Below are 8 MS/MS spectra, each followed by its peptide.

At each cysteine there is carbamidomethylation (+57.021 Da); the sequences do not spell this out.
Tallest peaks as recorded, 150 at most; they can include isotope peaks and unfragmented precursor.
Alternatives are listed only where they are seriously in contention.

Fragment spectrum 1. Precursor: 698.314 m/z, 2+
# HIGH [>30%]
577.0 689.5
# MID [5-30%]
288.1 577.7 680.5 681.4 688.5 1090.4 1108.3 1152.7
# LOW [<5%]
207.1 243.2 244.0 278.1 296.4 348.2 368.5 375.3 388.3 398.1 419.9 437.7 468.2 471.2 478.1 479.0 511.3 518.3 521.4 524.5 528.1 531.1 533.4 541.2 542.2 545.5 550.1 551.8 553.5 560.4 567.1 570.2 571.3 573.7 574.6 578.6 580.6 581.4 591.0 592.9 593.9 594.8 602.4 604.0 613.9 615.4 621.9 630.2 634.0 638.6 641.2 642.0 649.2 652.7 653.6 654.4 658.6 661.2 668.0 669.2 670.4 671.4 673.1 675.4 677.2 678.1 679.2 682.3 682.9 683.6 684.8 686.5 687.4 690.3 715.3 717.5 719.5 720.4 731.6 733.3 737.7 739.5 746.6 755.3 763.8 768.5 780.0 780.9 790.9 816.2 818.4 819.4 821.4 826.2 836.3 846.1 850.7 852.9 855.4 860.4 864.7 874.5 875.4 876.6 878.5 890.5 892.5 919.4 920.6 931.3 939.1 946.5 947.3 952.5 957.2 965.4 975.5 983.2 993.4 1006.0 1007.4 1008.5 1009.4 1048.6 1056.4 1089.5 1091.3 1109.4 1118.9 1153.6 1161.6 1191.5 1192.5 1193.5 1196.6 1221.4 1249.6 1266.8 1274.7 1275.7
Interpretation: EFAETHYDDLR
Confidence in the match: 99%
Peak labels:
288.1,y2
818.4,y6
919.4,y7
1048.6,y8
634.0,y10(2+)
1108.3,b9
1090.4,b9-H2O
689.5,precursor-H2O(2+)
819.4,y6 M+1
920.6,y7 M+1
1091.3,b9-H2O M+1
1109.4,b9 M+1

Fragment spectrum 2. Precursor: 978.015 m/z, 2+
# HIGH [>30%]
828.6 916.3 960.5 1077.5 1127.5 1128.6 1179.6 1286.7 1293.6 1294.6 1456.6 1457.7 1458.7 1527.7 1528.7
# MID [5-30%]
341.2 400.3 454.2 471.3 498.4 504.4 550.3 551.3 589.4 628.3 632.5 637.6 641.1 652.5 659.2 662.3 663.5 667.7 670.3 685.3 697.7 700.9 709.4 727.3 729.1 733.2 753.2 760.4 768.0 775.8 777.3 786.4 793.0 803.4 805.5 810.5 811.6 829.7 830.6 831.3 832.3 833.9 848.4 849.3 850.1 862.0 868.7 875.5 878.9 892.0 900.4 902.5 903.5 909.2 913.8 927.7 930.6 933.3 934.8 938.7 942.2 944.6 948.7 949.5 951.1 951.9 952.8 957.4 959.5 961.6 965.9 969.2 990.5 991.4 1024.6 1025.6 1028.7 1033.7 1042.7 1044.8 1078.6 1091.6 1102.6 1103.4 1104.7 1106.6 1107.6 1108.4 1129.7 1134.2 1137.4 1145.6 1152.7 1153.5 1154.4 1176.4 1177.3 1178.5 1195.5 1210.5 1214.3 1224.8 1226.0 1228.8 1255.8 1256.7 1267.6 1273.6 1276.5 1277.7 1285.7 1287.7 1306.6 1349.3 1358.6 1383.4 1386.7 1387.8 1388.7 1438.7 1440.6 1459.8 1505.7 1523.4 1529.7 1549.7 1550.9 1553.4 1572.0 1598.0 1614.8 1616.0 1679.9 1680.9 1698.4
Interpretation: IGDVIATGTPAGVGSGFNPPK
Confidence in the match: 90%
Peak labels:
341.2,y3
803.4,y8
902.5,y9
959.5,y10
1127.5,y12
1285.7,y14
1386.7,y15
1457.7,y16
498.4,b5
670.3,b7
727.3,b8
1152.7,b13
1614.8,b18
1210.5,y13-H2O
551.3,b6-H2O
709.4,b8-H2O
810.5,b9-H2O
969.2,precursor-H2O(2+)
1128.6,y12 M+1
1153.5,b13 M+1
1458.7,y16 M+1
1616.0,b18 M+1

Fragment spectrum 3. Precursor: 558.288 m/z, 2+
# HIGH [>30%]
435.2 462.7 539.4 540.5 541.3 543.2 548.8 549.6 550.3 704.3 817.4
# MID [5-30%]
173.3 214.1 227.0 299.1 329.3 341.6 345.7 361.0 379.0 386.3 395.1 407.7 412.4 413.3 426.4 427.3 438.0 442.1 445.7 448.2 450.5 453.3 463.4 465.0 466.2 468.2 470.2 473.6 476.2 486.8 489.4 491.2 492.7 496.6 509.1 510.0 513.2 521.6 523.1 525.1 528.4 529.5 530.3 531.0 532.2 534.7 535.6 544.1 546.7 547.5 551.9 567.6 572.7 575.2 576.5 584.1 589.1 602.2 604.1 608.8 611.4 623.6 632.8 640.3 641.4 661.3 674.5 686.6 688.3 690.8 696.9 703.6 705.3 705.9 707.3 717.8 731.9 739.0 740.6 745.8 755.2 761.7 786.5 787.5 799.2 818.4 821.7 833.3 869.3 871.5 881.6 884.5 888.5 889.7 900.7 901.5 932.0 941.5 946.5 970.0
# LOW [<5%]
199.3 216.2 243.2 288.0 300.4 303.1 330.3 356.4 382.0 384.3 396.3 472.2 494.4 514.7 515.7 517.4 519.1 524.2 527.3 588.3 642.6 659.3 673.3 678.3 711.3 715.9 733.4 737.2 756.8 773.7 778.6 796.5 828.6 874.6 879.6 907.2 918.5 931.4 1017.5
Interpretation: GQILEVDGER
Confidence in the match: 99%
Peak labels:
476.2,y4
575.2,y5
704.3,y6
817.4,y7
299.1,b3
640.3,b6
941.5,b9
395.1,b4-NH3
384.3,a4
548.8,precursor-H2O(2+)
396.3,b4-NH3 M+1
641.4,b6 M+1
705.3,y6 M+1
818.4,y7 M+1

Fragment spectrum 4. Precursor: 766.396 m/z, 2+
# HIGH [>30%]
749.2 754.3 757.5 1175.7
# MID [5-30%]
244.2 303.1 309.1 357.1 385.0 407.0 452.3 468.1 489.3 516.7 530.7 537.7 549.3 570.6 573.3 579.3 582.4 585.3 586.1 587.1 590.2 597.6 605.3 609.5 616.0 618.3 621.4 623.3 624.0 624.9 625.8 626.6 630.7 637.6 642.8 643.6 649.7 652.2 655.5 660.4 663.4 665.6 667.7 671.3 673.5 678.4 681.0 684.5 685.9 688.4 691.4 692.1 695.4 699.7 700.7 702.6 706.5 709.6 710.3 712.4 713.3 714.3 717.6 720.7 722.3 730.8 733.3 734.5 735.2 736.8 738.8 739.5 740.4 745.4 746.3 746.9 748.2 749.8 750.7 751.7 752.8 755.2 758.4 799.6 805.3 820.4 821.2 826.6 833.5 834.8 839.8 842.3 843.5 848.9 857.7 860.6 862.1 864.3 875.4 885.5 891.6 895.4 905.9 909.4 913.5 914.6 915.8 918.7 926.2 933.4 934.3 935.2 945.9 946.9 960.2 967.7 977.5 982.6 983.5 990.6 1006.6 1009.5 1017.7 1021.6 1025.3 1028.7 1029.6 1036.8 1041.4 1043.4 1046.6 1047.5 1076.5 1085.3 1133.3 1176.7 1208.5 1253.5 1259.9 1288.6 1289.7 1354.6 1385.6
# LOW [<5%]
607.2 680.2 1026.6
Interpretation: DKIELLSDEADGVK
Confidence in the match: 99%
Peak labels:
303.1,y3
489.3,y5
618.3,y6
733.3,y7
820.4,y8
933.4,y9
1046.6,y10
1175.7,y11
1288.6,y12
244.2,b2
357.1,b3
712.4,b6
799.6,b7
914.6,b8
1043.4,b9
1385.6,b13
582.4,b5-NH3
695.4,b6-NH3
757.5,precursor-H2O(2+)
934.3,y9 M+1
1047.5,y10 M+1
1176.7,y11 M+1

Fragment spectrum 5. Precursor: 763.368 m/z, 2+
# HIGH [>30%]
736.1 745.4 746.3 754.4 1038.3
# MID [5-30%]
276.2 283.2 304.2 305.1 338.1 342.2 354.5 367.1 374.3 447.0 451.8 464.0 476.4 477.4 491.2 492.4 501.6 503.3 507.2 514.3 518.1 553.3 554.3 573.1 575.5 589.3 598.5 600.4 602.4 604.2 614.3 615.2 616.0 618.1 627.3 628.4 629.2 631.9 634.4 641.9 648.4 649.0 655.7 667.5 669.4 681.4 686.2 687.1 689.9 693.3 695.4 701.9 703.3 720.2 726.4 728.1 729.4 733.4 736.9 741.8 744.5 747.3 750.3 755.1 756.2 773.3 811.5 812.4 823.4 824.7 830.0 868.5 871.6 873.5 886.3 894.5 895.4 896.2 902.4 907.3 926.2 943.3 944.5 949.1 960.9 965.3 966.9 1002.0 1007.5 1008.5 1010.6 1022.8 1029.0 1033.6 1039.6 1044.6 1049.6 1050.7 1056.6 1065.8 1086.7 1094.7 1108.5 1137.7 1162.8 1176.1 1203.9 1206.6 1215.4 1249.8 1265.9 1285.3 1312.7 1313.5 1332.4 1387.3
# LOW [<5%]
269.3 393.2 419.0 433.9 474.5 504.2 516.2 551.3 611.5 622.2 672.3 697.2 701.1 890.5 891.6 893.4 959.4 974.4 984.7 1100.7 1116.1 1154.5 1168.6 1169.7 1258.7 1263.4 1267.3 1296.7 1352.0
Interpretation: QFNELASFLGDER
Confidence in the match: 99%
Peak labels:
304.2,y2
589.3,y5
823.4,y7
894.5,y8
1007.5,y9
276.2,b2
703.3,b6
614.3,b5-H2O
773.3,b7-NH3
1033.6,b9-NH3
491.2,a4
754.4,precursor-H2O(2+)
1008.5,y9 M+1

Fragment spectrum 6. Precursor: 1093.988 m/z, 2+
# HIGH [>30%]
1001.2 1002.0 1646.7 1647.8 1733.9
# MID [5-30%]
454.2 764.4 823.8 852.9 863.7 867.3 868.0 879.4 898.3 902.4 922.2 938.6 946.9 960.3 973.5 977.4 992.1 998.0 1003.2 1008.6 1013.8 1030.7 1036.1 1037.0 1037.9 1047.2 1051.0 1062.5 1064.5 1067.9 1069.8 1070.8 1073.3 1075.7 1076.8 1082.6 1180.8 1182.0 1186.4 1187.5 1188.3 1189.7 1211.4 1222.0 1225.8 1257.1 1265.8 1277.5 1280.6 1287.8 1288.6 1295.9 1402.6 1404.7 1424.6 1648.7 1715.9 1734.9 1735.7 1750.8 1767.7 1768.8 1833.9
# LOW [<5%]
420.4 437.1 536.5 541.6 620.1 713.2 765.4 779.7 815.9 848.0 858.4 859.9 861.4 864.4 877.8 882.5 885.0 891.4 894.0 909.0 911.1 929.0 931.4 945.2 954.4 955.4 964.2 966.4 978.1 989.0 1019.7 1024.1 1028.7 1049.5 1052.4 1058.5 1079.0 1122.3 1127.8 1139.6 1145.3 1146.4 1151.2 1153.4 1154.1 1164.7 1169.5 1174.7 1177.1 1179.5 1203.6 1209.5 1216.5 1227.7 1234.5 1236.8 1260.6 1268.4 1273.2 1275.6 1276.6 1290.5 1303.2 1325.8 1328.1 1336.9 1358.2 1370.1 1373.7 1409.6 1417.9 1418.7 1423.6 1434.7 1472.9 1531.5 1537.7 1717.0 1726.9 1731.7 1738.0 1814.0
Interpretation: DAPAVSPFDTCFDGSTVSGTR
Confidence in the match: 90%
Peak labels:
764.4,y8
879.4,y9
1186.4,y11
1287.8,y12
1402.6,y13
1646.7,y15
823.8,y15(2+)
1733.9,y16
867.3,y16(2+)
454.2,b5
1423.6,b13
1767.7,b17
1169.5,y11-NH3
992.1,y19-H2O(2+)
882.5,b9-H2O
1290.5,b12-H2O
1280.6,a12
1001.2,b10 or y19(2+)
765.4,y8 M+1
1187.5,y11 M+1
1288.6,y12 M+1
1647.8,y15 M+1
1734.9,y16 M+1
1768.8,b17 M+1

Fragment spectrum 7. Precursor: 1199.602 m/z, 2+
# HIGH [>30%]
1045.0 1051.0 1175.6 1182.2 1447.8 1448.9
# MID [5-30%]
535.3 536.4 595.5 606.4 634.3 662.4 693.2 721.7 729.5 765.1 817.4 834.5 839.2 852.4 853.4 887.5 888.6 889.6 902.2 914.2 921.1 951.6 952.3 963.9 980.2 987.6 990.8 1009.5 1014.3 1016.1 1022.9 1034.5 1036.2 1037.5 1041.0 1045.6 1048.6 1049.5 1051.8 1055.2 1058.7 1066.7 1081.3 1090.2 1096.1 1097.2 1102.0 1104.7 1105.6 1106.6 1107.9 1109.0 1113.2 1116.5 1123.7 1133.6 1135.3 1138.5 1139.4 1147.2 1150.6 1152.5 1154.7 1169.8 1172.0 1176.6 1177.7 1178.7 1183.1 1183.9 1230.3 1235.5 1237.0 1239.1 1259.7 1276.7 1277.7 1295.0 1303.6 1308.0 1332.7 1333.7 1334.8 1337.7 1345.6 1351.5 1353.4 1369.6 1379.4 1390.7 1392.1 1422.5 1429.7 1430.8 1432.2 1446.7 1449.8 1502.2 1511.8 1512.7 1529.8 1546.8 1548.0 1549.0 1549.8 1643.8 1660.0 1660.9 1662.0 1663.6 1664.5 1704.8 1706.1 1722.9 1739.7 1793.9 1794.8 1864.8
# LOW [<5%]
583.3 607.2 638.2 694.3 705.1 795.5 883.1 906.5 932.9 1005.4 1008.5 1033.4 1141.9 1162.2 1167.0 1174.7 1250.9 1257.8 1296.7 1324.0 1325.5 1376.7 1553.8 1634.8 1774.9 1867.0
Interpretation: EAFDYIIVGGGTAGCPLAATLSSK
Confidence in the match: 99%
Peak labels:
535.3,y5
606.4,y6
887.5,y9
1175.6,y12
1276.7,y13
1333.7,y14
1390.7,y15
1447.8,y16
1546.8,y17
1135.3,y23(2+)
852.4,b7
951.6,b8
1008.5,b9
1511.8,b15
1259.7,y13-NH3
1429.7,y16-H2O
1430.8,y16-NH3
1529.8,y17-NH3
834.5,b7-H2O
1774.9,b18-H2O
1037.5,a10
1104.7,y11 or b11-H2O
888.6,y9 M+1
1176.6,y12 M+1
1277.7,y13 M+1
1334.8,y14 M+1
1448.9,y16 M+1

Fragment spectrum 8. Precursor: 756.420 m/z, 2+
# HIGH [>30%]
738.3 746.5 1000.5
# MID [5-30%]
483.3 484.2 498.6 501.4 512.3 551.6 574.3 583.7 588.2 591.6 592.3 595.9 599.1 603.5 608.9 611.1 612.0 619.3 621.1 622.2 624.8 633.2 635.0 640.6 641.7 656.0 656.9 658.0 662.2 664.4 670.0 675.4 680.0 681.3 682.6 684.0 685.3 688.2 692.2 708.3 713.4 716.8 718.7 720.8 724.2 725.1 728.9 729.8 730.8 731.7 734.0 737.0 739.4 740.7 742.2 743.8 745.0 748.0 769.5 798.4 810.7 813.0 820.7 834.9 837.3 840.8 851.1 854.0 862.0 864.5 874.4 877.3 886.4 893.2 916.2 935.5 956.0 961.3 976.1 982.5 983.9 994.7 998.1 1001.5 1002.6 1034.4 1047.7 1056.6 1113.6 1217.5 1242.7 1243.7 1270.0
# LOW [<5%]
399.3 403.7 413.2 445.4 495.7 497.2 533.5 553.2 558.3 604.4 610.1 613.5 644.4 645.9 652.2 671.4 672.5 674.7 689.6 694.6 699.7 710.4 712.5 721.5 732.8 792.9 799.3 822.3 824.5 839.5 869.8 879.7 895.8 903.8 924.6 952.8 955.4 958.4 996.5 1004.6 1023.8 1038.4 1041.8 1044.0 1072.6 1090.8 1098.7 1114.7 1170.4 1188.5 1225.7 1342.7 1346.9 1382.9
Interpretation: AVVELPDLSSPSGLK
Confidence in the match: 99%
Peak labels:
501.4,y5
588.2,y6
675.4,y7
1000.5,y10
1113.6,y11
1242.7,y12
399.3,b4
512.3,b5
724.2,b7
837.3,b8
924.6,b9
483.3,y5-H2O
484.2,a5 or y5-NH3
725.1,b7 M+1
1001.5,y10 M+1
1114.7,y11 M+1
1243.7,y12 M+1

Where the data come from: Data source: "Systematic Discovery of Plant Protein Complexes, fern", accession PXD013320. Source species: Ceratopteris richardii. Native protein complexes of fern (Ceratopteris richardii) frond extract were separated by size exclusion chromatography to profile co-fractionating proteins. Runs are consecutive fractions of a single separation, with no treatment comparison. Cleavage enzyme: trypsin. Instrument for these spectra: Orbitrap Fusion. Low-resolution MS/MS; allow 0.5 m/z on fragment masses.